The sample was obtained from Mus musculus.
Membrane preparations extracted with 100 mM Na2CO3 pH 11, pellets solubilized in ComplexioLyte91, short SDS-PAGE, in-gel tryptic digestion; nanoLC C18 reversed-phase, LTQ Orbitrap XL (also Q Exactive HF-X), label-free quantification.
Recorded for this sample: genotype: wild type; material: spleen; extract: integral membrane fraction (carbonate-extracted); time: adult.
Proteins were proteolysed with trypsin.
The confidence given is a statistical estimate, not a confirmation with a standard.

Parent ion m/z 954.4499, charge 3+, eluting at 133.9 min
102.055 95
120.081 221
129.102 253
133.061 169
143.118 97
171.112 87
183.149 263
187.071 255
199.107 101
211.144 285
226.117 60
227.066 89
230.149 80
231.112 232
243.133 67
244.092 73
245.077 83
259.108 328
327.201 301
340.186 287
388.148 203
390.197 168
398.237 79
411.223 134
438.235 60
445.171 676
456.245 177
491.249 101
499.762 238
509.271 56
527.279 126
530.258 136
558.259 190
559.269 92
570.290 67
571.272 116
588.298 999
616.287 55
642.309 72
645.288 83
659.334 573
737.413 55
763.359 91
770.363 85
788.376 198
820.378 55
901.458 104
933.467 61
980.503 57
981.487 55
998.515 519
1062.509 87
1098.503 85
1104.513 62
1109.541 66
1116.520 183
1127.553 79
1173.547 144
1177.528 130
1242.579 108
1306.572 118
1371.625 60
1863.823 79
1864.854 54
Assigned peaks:
mz,ion
133.061,y1+ +N
390.197,y3+ +KE
491.249,y4+ +T
588.298,y5+ +P
659.334,y6+ +A
788.376,y7+ +E
901.458,y8+ +L
998.515,y9+ +P
499.762,y9++
1127.553,y10+ +E
1242.579,y11+ +D
1371.625,y12+ +E
259.108,b2+ +(-17.03)-QF
388.148,b3+ +E
445.171,b4+ +G
558.259,b5+ +L
645.288,b6+ +S
1116.520,b10+
1173.547,b11+ +G
1863.823,b17+
244.092,y2-H2O+
245.077,y2-NH3+
570.290,y5-H2O+
571.272,y5-NH3+
642.309,y6-NH3+
770.363,y7-H2O+
980.503,y9-H2O+
981.487,y9-NH3+
1109.541,y10-H2O+
1098.503,b10-H2O+
1177.528,b22-NH3++
231.112,a2+
530.258,a5+
143.118,int GL-CO
171.112,int GL
183.149,int PL-CO
187.071,int EG
199.107,int PT
211.144,int PL
230.149,int TK
243.133,int LE
327.201,int PTK
340.186,int EPL
398.237,int APTK
411.223,int PLEA
456.245,int PTKE
102.055,imm E
120.081,imm F
Best match: (-17.03)-QFEGLSDDKLGFGLEDEPLEAPTKEN [99%]
Modifications: cyclisation to pyroglutamate on the N-terminus
Formula: C126H189N29O47
Monoisotopic mass: 2860.3291 Da
Error: -0.4 ppm
Matched intensity: 87%
Cleavages seen: 18 of 25
Protein: Erlin-2 (Erlin2, Q8BFZ9)
Organism: Mus musculus
Order taken from the database: Q1-F2, D7-L10, F12-L14, K24-E25